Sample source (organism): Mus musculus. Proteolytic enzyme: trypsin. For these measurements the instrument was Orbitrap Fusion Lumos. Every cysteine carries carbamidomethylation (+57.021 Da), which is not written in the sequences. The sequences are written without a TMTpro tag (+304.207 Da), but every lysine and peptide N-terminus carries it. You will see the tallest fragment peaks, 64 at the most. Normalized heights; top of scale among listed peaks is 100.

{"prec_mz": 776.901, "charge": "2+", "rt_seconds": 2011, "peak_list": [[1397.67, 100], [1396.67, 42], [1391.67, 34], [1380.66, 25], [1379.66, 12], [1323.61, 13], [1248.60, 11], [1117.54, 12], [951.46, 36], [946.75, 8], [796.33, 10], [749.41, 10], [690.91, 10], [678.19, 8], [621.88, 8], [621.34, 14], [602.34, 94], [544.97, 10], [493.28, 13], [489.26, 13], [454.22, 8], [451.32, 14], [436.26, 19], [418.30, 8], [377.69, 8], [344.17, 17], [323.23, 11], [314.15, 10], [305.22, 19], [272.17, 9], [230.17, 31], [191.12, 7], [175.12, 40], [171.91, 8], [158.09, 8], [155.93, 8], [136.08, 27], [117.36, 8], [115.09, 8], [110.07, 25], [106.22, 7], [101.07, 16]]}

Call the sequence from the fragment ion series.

For the precursor at m/z 776.901 in charge state 2+, the neutral mass is 1551.787 Da.

y series, read from the C-terminus, starting from water plus a proton (19.018):
y1 175.12: +156.10 = R
y3 489.26: +314.14 = a gap that fits Q + W (order open)
y4 602.34: +113.08 = L/I
y? 1117.54: +515.20 = an unresolved gap
Intact peptide (MH+) less the final y ion: 435.25 = M with the terminal +304.21

Reading from the N-terminal end, the b series starts at a proton (1.007):
b1 436.26: +435.25 = M with the terminal +304.21
b2 493.28: +57.02 = G
b3 621.34: +128.06 = Q
b4 749.41: +128.07 = Q
b6 951.46: +202.05 = a gap that fits D + S (order open)

From these steps alone: MGQQ[gap 202.05]L[gap 314.14]R. Each L may be isoleucine.

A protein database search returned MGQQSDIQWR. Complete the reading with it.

The gap of 202.05 is SD, calculated 202.059.
The gap of 314.14 is QW, calculated 314.138.
Total: 1551.779 Da calculated, 1551.787 Da from the precursor.

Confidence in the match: confident
Interpreted peaks: 101.07 imm(Q), 158.09 y1-NH3, 175.12 y1, 305.22 whole tag, 314.15 internal-GQQ, 344.17 y2-NH3, 436.26 b1, 489.26 y3, 493.28 b2, 602.34 y4, 621.34 b3, 749.41 b4, 951.46 b6, 1117.54 y9